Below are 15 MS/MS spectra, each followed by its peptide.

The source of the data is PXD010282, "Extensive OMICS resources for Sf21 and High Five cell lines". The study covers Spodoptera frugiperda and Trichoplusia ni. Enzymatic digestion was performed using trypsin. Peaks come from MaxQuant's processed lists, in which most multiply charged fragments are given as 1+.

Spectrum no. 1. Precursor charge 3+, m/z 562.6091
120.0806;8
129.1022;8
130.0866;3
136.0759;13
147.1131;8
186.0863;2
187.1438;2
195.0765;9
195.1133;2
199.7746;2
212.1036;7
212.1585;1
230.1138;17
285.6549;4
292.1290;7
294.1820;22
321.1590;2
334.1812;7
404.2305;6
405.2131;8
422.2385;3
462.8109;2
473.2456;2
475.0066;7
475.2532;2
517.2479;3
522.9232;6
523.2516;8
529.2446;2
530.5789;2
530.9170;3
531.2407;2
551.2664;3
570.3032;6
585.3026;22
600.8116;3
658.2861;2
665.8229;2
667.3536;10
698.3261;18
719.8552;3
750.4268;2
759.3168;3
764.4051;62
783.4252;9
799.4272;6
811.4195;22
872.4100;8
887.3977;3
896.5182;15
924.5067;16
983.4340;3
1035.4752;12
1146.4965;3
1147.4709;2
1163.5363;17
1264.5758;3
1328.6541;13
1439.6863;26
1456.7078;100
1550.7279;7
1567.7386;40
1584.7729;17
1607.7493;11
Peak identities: 147.11: y1 | 294.18: y2 | 422.24: y3 | 585.30: y4 | 799.43: y6 | 1328.65: y10 | 1456.71: y11 | 1584.77: y12 | 230.11: b2 | 887.40: b7 | 551.27: b9²⁺ | 1264.58: b10 | 129.10: y1-H2O | 130.09: y1-NH3 | 404.23: y3-H2O | 405.21: y3-NH3 | 1439.69: y11-NH3 | 719.86: y11-H2O²⁺ | 1567.74: y12-NH3 | 212.10: b2-H2O | 292.13: internal-YQ | 120.08: immonium F | 136.08: immonium Y
Sequence: TQQERDETLYQFK
Reliability: 0.99

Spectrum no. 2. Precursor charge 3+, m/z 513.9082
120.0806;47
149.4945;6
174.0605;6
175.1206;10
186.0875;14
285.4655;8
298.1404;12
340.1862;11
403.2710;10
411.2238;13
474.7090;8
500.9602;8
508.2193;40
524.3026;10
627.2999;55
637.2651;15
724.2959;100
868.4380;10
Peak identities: 175.12: y1 | 508.22: y4 | 637.27: y5 | 724.30: y6 | 186.09: b2 | 120.08: immonium F
Sequence: ANIEQFLSESMDR
Reliability: 0.90

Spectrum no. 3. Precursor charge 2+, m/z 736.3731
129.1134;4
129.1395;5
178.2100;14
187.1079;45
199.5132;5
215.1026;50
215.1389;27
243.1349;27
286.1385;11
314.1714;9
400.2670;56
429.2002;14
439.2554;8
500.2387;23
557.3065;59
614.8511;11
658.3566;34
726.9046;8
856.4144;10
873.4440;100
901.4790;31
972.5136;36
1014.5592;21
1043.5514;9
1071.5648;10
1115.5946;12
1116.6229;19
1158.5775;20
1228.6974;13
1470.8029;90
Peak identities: 557.31: y5 | 658.36: y6 | 873.44: y8 | 972.51: y9 | 1043.55: y10 | 1158.58: y11 | 215.10: b2 | 314.17: b3 | 429.20: b4 | 500.24: b5 | 856.41: y8-NH3 | 187.11: a2 | 286.14: internal-VDA
Sequence: DVVDAVSQTPNQAK
Reliability: 0.99

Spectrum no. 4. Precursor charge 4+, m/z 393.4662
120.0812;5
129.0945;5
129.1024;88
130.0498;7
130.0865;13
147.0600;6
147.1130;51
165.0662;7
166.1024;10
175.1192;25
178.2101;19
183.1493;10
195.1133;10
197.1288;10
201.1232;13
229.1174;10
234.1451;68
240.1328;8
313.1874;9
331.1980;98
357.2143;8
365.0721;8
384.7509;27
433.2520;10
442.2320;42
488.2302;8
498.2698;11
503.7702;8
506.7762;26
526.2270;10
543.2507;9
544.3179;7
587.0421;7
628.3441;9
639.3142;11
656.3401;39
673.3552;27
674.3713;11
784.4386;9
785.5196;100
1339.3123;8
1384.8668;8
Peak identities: 147.11: y1 | 234.15: y2 | 331.20: y3 | 166.10: y3²⁺ | 543.25: b5 | 656.34: b6 | 784.44: b7 | 506.78: b9²⁺ | 129.10: y1-H2O | 130.09: y1-NH3 | 313.19: y3-H2O | 442.23: y4-H2O | 240.13: b2-H2O | 526.23: b5-NH3 | 639.31: b6-NH3 | 433.25: b8-H2O²⁺ | 628.34: a6 | 201.12: internal-VE-CO | 229.12: internal-VE | 357.21: internal-KVE
Sequence: KEGNNIKVEVEPSK
Reliability: 0.99

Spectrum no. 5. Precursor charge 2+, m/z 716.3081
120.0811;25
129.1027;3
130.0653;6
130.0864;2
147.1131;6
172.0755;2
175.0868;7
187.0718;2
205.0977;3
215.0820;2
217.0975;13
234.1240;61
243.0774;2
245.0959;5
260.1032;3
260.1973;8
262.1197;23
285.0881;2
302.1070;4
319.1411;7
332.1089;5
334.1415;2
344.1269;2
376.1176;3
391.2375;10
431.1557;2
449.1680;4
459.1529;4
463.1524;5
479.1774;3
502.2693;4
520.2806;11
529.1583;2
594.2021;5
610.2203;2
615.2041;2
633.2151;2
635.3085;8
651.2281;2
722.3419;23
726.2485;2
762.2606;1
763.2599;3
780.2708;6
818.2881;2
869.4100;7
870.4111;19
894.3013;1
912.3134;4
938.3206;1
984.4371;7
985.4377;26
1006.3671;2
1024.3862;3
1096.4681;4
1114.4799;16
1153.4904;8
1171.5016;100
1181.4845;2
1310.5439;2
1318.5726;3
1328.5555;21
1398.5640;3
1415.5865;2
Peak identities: 147.11: y1 | 260.20: y2 | 391.24: y3 | 520.28: y4 | 635.31: y5 | 722.34: y6 | 869.41: y7 | 984.44: y8 | 262.12: b2 | 319.14: b3 | 129.10: y1-H2O | 130.09: y1-NH3 | 502.27: y4-H2O | 245.10: b2-NH3 | 431.16: b4-NH3 | 234.12: a2 | 187.07: internal-GE | 205.10: internal-FG | 332.11: internal-SDE | 334.14: internal-FGE | 376.12: internal-DEM | 449.17: internal-FGED | 463.15: internal-SDEM | 479.18: internal-EDFS | 120.08: immonium F
Sequence: NFGEDFSDEMLK
Reliability: 0.99

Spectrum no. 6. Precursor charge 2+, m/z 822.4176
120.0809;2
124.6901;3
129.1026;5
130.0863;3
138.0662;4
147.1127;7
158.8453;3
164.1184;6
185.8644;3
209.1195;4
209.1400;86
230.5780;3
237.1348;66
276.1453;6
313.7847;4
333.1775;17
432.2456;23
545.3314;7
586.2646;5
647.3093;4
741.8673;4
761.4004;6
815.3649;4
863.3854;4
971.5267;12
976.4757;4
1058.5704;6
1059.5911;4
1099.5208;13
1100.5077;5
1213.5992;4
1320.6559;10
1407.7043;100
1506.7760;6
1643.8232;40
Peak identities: 147.11: y1 | 333.18: y3 | 432.25: y4 | 545.33: y5 | 761.40: y7 | 971.53: y9 | 1058.57: y10 | 1320.66: y12 | 1407.70: y13 | 1506.78: y14 | 237.13: b2 | 586.26: b5 | 1099.52: b10 | 129.10: y1-H2O | 130.09: y1-NH3 | 209.14: a2 | 1643.82: precursor | 120.08: immonium F
Sequence: HVSFDSPISEIVGEK
Reliability: 0.99

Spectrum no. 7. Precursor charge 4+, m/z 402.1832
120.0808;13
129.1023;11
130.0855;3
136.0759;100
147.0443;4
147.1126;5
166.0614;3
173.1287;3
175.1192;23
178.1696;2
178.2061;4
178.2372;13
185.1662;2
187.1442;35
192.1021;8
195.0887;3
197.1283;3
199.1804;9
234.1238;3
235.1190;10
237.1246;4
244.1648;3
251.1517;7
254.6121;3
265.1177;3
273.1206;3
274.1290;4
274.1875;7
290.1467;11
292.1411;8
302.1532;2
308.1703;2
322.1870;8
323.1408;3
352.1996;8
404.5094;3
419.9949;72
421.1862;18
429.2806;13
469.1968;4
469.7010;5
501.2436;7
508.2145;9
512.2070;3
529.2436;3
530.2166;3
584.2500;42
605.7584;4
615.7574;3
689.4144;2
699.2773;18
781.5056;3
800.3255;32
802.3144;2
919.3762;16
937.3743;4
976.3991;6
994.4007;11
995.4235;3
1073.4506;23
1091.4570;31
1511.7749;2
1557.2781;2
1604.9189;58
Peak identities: 175.12: y1 | 290.15: y2 | 421.19: y3 | 584.25: y4 | 699.28: y5 | 800.33: y6 | 469.20: y7²⁺ | 994.40: y8 | 1091.46: y9 | 265.12: b2 | 273.12: y2-NH3 | 919.38: y7-H2O | 976.40: y8-H2O | 1073.45: y9-H2O | 605.76: y10-H2O²⁺ | 237.12: a2 | 195.09: internal-GH | 235.12: internal-HP | 251.15: internal-LH | 292.14: internal-HPG | 352.20: internal-TLH | 508.21: internal-PGHTD | 136.08: immonium Y | 469.70: y7²⁺+i
Sequence: YTLHPGHTDYMDR
Reliability: 0.99

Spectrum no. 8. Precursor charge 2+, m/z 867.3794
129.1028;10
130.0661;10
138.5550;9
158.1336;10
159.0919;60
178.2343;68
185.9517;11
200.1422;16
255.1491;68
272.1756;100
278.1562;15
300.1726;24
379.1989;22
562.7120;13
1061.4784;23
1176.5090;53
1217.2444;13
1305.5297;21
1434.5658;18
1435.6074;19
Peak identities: 278.16: y2 | 379.20: y3 | 1176.51: y9 | 1305.53: y10 | 1434.57: y11 | 300.17: b2 | 129.10: y1-H2O | 272.18: a2 | 159.09: immonium W
Sequence: WLEENNENYYTMK
Reliability: 0.90

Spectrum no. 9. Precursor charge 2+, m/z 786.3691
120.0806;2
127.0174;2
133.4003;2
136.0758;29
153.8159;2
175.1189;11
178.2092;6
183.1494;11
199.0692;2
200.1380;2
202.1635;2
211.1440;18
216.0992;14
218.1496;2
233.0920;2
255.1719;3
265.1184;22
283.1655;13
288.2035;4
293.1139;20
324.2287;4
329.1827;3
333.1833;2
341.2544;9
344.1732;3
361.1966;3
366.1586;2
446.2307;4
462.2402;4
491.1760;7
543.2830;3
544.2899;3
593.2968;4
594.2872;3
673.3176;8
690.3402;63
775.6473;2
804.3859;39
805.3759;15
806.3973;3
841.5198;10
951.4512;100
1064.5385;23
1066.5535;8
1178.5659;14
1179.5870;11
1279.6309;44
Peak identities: 175.12: y1 | 361.20: y2 | 462.24: y3 | 593.30: y4 | 690.34: y5 | 804.39: y6 | 951.45: y7 | 1064.54: y8 | 1178.57: y9 | 1279.63: y10 | 293.11: b2 | 344.17: y2-NH3 | 673.32: y5-NH3 | 491.18: b4-NH3 | 265.12: a2 | 216.10: internal-TN | 329.18: internal-TNL | 120.08: immonium F | 136.08: immonium Y
Sequence: YETNLFNPMTWR
Reliability: 0.99

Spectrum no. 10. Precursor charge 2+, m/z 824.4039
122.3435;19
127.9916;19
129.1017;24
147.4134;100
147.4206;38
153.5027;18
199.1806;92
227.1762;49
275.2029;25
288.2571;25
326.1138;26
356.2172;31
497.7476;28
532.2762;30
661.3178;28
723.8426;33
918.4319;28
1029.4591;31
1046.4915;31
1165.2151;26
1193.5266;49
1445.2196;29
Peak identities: 918.43: y8 | 1046.49: y9 | 1193.53: y10 | 227.18: b2 | 356.22: b3 | 129.10: y1-H2O | 1029.46: y9-NH3 | 199.18: a2
Sequence: ILEVM(ox)QQEANNTNK
Reliability: 0.90

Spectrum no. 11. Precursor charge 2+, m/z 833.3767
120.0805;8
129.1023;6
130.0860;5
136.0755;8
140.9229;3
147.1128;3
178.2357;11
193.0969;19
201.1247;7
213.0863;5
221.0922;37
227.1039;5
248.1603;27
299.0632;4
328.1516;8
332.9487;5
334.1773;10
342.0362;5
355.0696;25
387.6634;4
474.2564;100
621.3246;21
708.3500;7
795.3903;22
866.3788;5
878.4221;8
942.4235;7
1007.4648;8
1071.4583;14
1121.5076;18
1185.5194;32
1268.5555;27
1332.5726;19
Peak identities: 147.11: y1 | 248.16: y2 | 474.26: y4 | 621.32: y5 | 708.35: y6 | 795.39: y7 | 942.42: y8 | 1071.46: y9 | 1185.52: y10 | 1332.57: y11 | 221.09: b2 | 334.18: b3 | 129.10: y1-H2O | 130.09: y1-NH3 | 878.42: y8-CH4SO | 1007.46: y9-CH4SO | 1121.51: y10-CH4SO | 193.10: a2 | 227.10: internal-PE | 328.15: internal-PET | 120.08: immonium F | 136.08: immonium Y
Sequence: GYIFNEM(ox)SSFPETK
Reliability: 0.99

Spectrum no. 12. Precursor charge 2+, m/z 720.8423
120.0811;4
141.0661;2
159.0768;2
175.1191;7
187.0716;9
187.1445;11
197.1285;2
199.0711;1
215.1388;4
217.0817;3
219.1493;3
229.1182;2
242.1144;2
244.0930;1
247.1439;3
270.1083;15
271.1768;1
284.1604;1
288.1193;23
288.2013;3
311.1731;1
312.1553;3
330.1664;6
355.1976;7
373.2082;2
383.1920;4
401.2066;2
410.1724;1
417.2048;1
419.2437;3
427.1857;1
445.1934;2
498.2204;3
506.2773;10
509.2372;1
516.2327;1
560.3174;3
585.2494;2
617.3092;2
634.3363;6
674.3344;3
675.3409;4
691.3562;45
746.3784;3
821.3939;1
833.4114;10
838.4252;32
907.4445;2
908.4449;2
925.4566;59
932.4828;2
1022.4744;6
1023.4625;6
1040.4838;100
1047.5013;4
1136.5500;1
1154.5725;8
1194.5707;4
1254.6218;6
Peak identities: 175.12: y1 | 288.20: y2 | 419.24: y3 | 506.28: y4 | 634.34: y5 | 691.36: y6 | 838.43: y7 | 925.46: y8 | 1040.48: y9 | 1254.62: y11 | 187.07: b2 | 288.12: b3 | 401.21: b4 | 516.23: b5 | 271.18: y2-NH3 | 617.31: y5-NH3 | 674.33: y6-NH3 | 821.39: y7-NH3 | 907.44: y8-H2O | 1022.47: y9-H2O | 1023.46: y9-NH3 | 1136.55: y10-NH3 | 270.11: b3-H2O | 383.19: b4-H2O | 498.22: b5-H2O | 585.25: b6-H2O | 159.08: a2 | 373.21: a4 | 187.14: internal-TL-CO | 197.13: internal-TL-H2O | 199.07: internal-DT-H2O | 215.14: internal-TL | 217.08: internal-DT | 229.12: internal-LD | 312.16: internal-DTL-H2O | 330.17: internal-DTL | 445.19: internal-DTLD | 120.08: immonium F
Sequence: ADTLDSFGQSMLR
Reliability: 0.99

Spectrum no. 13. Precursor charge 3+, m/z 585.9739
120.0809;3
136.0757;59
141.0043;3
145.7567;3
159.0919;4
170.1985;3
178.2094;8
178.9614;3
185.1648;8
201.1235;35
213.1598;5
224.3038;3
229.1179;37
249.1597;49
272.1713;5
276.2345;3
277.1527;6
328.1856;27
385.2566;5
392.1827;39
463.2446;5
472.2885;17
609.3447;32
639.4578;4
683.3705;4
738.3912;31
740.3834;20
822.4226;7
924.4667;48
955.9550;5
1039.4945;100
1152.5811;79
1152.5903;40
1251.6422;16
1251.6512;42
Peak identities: 272.17: y2 | 385.26: y3 | 472.29: y4 | 609.34: y5 | 738.39: y6 | 924.47: y7 | 1039.49: y8 | 1152.58: y9 | 1251.65: y10 | 740.38: y12²⁺ | 277.15: b2 | 392.18: b3 | 249.16: a2 | 185.16: internal-IV-CO | 201.12: internal-SL | 213.16: internal-IV | 229.12: internal-DI | 328.19: internal-DIV | 136.08: immonium Y | 159.09: immonium W
Sequence: LYDIVLDWEHSLPR
Reliability: 0.99

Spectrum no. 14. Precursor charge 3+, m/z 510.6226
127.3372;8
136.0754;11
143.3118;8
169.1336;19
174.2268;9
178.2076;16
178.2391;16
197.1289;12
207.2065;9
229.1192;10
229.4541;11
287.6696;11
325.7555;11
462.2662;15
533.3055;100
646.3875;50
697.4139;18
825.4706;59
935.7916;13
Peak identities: 462.27: y4 | 533.31: y5 | 646.39: y6 | 229.12: b2
Sequence: IDTVVENIIASLSR
Reliability: 0.90

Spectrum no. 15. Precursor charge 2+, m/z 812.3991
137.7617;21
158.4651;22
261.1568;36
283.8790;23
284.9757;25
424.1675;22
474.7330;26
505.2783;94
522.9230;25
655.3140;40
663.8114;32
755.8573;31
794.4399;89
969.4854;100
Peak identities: 261.16: y2 | 505.28: y4 | 969.49: y8 | 663.81: y11²⁺ | 755.86: y13²⁺ | 655.31: b6
Sequence: LPSHGYPTEHPFNK
Reliability: 0.90